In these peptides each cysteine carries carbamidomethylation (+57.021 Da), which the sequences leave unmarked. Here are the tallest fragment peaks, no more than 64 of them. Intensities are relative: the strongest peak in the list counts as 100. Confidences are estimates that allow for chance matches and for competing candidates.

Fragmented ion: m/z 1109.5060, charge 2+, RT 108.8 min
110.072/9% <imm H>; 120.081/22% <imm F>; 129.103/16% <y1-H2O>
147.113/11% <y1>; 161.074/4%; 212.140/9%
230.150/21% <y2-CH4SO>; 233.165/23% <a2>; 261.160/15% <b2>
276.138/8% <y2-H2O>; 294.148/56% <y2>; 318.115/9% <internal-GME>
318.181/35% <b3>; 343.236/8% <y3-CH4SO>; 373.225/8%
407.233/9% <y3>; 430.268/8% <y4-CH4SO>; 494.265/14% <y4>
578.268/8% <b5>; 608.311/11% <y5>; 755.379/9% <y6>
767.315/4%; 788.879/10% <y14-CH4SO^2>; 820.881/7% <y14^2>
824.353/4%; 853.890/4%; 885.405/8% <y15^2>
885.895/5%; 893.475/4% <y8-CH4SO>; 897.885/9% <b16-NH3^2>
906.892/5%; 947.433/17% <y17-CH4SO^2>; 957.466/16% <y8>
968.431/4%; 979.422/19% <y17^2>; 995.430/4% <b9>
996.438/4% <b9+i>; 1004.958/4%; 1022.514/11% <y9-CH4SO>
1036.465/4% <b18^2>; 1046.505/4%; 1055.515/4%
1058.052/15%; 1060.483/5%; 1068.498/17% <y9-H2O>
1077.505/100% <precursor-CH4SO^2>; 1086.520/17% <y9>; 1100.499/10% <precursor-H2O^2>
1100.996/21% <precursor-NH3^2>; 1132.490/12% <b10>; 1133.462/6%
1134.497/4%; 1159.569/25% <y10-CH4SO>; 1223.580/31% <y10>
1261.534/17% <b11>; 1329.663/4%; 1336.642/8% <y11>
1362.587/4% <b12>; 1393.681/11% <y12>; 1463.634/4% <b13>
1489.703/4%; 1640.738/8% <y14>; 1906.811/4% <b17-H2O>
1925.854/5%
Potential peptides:
#1 FLGMESCGIHETTFNSIM[Oxidation]K - secure, 99%
Modifications: oxidation on M18
Monoisotopic mass: 2216.9904 Da
Share of listed intensity explained: 87%
Observed mass: 2216.997 Da

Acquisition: Species: Homo sapiens. Experimental condition: material: formalin-fixed paraffin-embedded tumor tissue; clinical group: diffuse large B-cell lymphoma; mixed: patient tumor and super-SILAC cell line standard; extract: tryptic peptides, strong anion exchange fractionation. Fragmentation was carried out by HCD.